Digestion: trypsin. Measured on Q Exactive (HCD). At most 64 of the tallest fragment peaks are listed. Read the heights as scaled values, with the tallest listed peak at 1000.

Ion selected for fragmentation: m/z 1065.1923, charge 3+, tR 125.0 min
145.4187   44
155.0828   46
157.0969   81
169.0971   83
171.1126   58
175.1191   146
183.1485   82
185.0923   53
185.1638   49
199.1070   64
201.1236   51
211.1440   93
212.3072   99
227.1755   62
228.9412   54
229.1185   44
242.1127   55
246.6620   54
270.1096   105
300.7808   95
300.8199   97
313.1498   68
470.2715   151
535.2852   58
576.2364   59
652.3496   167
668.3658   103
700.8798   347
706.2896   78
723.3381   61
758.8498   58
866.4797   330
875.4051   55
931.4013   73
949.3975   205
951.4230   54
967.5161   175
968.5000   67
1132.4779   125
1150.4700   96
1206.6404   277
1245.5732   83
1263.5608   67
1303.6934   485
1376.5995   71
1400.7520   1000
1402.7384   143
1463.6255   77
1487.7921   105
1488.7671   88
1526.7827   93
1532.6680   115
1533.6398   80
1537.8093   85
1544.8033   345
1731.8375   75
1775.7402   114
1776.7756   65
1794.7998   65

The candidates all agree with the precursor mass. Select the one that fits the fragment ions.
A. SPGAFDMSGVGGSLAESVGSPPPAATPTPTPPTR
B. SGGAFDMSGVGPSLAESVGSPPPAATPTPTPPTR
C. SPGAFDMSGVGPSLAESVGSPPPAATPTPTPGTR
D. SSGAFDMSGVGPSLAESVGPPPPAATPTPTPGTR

Answer: A

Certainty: 0.99
Fragment annotation:
ion	m/z
y14	1400.7520
y13	1303.6934
y14^2+	700.8798
y16	1544.8033
y8	866.4797
y12	1206.6404
b10	949.3975
y9	967.5161
y13^2+	652.3496
y4	470.2715
y1	175.1191
b13-18	1132.4779
b17-18	1532.6680
y15	1487.7921
y6	668.3658
b13	1150.4700
y16-18	1526.7827
int(PA)	169.0971
b14-18	1245.5732
a2	157.0969
b7	706.2896
b16	1463.6255
b10-18	931.4013
b4	313.1498
b14	1263.5608
int(TP)	199.1070
int(PPPAAT)	535.2852
int(TP-28)	171.1126
b3	242.1127
b2	185.0923
int(SL)	201.1236
int(PG)	155.0828